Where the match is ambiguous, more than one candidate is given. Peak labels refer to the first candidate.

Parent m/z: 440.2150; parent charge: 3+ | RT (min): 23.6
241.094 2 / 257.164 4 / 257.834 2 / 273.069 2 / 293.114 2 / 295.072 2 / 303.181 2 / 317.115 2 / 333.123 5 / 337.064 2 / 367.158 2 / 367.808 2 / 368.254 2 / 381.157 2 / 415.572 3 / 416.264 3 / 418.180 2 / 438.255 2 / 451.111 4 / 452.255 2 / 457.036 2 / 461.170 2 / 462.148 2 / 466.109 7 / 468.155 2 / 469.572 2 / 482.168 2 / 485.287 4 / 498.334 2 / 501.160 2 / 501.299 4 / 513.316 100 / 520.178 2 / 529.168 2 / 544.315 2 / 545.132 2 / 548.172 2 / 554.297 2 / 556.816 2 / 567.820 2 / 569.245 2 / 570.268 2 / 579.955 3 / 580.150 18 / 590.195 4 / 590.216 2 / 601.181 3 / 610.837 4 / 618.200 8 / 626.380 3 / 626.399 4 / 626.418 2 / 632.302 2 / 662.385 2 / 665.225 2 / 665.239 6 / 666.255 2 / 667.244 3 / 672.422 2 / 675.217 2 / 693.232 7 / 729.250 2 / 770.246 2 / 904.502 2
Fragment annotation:
* 257.164 = y5 2+
* 416.264 = y4
* 513.316 = y5
* 590.216 = b6
* 626.399 = y6
* 665.239 = a7
* 675.217 = b7-H2O
* 693.232 = b7
Match: SVNADCCIPAGLR
Match probability: 90%
Modified residues: none; Precursor mass error: +4.7 ppm; Explained intensity: 46%; Bonds covered: 4 of 12; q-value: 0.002; Stretches of unproven order: S1-C6, A10-R13

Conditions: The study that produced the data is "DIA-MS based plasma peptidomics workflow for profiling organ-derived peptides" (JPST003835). The analysed material came from Mus musculus. Sample conditions: material: liver; extract: endogenous peptide extract. Prep note: protease digestion skipped. Instrument = timsTOF HT.